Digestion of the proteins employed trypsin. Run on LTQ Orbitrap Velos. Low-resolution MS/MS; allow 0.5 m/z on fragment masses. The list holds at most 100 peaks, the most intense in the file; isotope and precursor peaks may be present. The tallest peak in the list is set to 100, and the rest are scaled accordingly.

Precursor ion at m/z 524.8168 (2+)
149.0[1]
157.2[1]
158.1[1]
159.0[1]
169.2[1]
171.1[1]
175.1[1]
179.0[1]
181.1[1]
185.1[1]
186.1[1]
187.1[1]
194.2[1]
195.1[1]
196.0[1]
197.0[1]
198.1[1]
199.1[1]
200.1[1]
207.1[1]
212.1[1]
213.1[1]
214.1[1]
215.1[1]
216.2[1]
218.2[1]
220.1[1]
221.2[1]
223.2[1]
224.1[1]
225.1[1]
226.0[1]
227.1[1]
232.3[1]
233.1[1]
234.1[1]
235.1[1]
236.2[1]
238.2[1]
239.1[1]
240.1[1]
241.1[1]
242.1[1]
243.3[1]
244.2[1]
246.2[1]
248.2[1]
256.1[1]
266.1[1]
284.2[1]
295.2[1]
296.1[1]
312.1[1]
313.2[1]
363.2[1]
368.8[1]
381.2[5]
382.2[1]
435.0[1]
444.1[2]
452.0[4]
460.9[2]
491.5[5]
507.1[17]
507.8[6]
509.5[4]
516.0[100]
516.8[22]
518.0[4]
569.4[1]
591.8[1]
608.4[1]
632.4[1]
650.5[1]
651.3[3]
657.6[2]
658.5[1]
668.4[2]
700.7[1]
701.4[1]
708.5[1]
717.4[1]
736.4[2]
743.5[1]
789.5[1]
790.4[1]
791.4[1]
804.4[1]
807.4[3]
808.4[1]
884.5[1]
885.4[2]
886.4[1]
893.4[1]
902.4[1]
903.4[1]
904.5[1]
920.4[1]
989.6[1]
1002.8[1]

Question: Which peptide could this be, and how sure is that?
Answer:
- QLAQKVPHK (0.99)

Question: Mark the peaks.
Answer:
- 516.0: precursor-H2O(2+)
- 516.8: precursor-NH3(2+)
- 381.2: y3
- 651.3: b6-NH3
- 807.4: y7
- 668.4: b6
- 460.9: y8(2+)
- 808.4: y7 M+1
- 382.2: y3 M+1

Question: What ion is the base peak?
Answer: For m/z 516.0, the assignment is precursor-H2O(2+): the whole peptide after loss of water.

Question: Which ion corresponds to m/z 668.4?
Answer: The annotation at m/z 668.4 is b6, which stands for the first 6 residues (QLAQKV), charge 1+.

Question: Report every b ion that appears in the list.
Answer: b6.